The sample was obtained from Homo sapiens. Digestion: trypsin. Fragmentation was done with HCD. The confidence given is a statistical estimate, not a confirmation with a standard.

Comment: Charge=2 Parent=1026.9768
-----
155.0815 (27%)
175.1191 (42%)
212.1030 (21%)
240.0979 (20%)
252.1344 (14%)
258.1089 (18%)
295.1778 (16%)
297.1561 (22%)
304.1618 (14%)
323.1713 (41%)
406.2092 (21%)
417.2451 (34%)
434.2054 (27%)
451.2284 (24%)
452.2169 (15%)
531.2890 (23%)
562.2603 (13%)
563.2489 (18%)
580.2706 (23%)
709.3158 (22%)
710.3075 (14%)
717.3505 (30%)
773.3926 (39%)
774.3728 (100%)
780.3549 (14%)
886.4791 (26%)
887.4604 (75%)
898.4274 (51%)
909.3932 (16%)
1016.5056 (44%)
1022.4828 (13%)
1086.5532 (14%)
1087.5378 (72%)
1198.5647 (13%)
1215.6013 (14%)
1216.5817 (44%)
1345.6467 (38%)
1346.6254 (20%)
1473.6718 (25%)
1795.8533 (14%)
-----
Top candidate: QEPGPAQEEAELGGQ(deam)NLER - probable, 85%; QEPGPAQEEAELGGQN(deam)LER - unlikely, 10%
PTMs: deamidation on Q15 | Chemical formula: C84H133N25O35 | Theoretical neutral mass: 2051.9396 Da | Matched intensity: 71% | Backbone bonds with an ion: 12 of 18 | Precursor neutral mass: 2051.939 Da | Stretches of unproven order: Q1-E2, P3-A6, Q7-E8, G14-Q15
Fragment matches (best match):
ion	m/z
int(PG)	155.0815
y1	175.1191
b2-H2O	240.0979
int(PGP)	252.1344
b2	258.1089
int(PAQ)	297.1561
y2	304.1618
int(PGPA)	323.1713
y3	417.2451
int(PGPAQ)	451.2284
y4	531.2890
b6-H2O	562.2603
b6-NH3	563.2489
b6	580.2706
y6	717.3505
y7	774.3728
y8	887.4604
y17²⁺	898.4274
y9	1016.5056
y10	1087.5378
y11-H2O	1198.5647
y11	1216.5817
y13	1473.6718
y17	1795.8533